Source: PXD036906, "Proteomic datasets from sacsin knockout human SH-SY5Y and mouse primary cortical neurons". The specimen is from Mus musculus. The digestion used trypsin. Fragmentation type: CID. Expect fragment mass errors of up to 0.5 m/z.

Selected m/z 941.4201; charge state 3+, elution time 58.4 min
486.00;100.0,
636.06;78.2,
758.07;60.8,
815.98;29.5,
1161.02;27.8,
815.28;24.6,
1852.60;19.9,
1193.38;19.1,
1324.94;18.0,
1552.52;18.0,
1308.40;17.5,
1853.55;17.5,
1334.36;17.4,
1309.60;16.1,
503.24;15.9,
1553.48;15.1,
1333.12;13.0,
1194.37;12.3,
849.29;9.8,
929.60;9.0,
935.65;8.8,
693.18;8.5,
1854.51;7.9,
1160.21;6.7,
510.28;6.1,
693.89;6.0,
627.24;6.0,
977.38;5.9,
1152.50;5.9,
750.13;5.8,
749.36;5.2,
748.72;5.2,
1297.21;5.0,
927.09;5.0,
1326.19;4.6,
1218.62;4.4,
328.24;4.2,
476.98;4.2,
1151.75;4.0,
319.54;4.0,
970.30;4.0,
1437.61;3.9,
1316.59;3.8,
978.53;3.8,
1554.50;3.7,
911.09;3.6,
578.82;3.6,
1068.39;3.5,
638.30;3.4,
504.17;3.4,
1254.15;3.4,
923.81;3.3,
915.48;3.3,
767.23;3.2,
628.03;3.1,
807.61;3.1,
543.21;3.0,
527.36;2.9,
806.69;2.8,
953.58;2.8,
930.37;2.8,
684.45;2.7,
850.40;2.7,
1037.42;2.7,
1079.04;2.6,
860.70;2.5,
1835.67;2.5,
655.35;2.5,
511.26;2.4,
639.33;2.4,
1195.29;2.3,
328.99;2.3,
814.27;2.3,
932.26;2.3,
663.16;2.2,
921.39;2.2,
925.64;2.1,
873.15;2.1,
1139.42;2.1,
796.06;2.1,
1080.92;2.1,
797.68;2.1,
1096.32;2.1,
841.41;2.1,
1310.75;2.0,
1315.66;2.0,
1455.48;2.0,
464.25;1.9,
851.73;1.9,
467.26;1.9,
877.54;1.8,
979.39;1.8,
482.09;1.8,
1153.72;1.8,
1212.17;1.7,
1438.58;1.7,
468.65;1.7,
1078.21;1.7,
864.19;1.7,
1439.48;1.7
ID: [TMT6plex]-SADC[Carbamidomethyl]SVQTDDEDNADWEQPVRR
Reliability: 99%
Close rivals: none
Modified residues: a TMT 6/10/11-plex tag on the N-terminus and carbamidomethylation on C4 | Calculated mass: 2821.2412 Da | Intensity explained: 63% | Organism: Mus musculus | Observed mass: 2821.238 Da | Order not fixed by the main ion series: S1-D3, T8-D9, W16-E17, P19-R21
Peaks accounted for:
486.00,y7²⁺
636.06,y10²⁺
758.07,y12²⁺
815.28,y13²⁺
1852.60,b15
1193.38,b9
1324.94,b21²⁺
1552.52,b12
1308.40,b10
1853.55,b15 isotope
503.24,b3
1553.48,b12 isotope
1194.37,b9 isotope
849.29,b6
935.65,precursor-H2O³⁺
693.18,y11²⁺
510.28,y4-NH3
977.38,b7
750.13,b5
328.24,y5²⁺
1437.61,b11
978.53,b7 isotope
578.82,y9²⁺
1068.39,y8-NH3
638.30,y5-NH3
504.17,b3 isotope
543.21,y8²⁺
527.36,y4
850.40,b6 isotope
655.35,y5
511.26,y4-NH3 isotope
663.16,b4
1438.58,b11 isotope